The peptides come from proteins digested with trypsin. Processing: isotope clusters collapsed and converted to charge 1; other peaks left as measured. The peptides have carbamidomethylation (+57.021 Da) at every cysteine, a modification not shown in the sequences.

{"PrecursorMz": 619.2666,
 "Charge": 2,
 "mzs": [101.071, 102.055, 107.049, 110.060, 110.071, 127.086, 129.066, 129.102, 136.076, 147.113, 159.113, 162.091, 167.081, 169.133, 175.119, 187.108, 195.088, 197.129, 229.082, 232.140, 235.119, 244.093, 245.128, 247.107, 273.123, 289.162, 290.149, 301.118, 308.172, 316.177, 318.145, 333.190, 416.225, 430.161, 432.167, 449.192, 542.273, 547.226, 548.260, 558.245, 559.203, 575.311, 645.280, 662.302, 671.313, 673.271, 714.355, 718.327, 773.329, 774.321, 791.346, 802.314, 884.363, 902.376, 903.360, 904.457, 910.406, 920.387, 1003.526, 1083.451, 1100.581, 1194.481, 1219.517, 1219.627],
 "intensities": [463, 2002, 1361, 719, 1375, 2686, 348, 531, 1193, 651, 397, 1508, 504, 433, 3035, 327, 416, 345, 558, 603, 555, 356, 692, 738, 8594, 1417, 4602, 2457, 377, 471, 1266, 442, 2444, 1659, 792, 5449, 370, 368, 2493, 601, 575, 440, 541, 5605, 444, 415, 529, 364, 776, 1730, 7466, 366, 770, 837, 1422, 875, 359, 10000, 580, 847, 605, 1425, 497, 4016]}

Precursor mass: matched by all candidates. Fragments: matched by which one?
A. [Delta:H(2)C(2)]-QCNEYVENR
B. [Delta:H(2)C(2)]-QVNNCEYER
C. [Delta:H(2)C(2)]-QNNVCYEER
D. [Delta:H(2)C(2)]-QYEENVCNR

[Delta:H(2)C(2)]-QYEENVCNR, option D.

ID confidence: high
Fragment ions: 920.387 y7 | 791.346 y6 | 662.302 y5 | 449.192 y3 | 290.149 a2 | 175.119 y1 | 127.086 a1 | 548.260 y4 | 301.118 b2-NH3 | 102.055 immonium E | 774.321 y6-NH3 | 430.161 b3-NH3 | 903.360 y7-NH3 | 289.162 y2 | 318.145 b2 | 136.076 immonium Y | 1083.451 y8 | 902.376 y7-H2O | 432.167 y3-NH3 | 773.329 y6-H2O | 559.203 b4-NH3 | 645.280 y5-NH3 | 101.071 immonium Q | 244.093 internal EN